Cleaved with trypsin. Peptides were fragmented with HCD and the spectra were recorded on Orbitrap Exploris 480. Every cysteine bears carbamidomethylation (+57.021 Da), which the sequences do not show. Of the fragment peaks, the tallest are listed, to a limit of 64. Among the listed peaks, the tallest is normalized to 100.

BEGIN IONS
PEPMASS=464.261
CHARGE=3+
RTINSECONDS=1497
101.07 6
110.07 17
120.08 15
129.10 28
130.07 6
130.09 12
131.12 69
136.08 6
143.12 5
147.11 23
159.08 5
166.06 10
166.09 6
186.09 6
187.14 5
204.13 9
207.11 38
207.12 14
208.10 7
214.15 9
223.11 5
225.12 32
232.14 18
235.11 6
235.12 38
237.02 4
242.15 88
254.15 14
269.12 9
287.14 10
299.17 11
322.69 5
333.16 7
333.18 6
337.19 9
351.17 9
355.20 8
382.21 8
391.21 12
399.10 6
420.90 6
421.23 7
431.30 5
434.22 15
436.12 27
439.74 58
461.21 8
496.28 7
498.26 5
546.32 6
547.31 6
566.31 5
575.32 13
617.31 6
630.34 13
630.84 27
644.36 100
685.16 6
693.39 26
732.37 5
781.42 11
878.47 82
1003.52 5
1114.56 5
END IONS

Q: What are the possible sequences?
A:
1) IQGTIPHPITGEK - very high

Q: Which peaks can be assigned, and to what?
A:
644.36,y6+
242.15,b2+
878.47,y8+
439.74,y8++
235.12,int PH
225.12,b2-NH3+
129.10,y1-H2O+
630.84,y12-NH3++
147.11,y1+
110.07,imm(H)
434.22,y4+
207.12,int PH-CO
575.32,y11++
630.34,y12-H2O++
391.21,y7++
130.09,y1-NH3+
299.17,b3+
781.42,y7+
287.14,int QGT
269.12,int QGT-H2O
214.15,a2+
382.21,b4-H2O+
496.28,y9++
186.09,int QG
333.18,y3+
101.07,imm(Q)
547.31,y5+
159.08,int GT
322.69,y6++
566.31,y11-H2O++
498.26,int PITGE

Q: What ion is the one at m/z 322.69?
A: For m/z 322.69, the assignment is y6++: the last 6 residues (PITGEK), charge 2+.

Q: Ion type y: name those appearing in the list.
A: y1, y3, y4, y5, y6, y7, y8, y9 and y11.

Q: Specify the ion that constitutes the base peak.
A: The annotation at m/z 644.36 is y6+, which stands for the last 6 residues (PITGEK), charge 1+.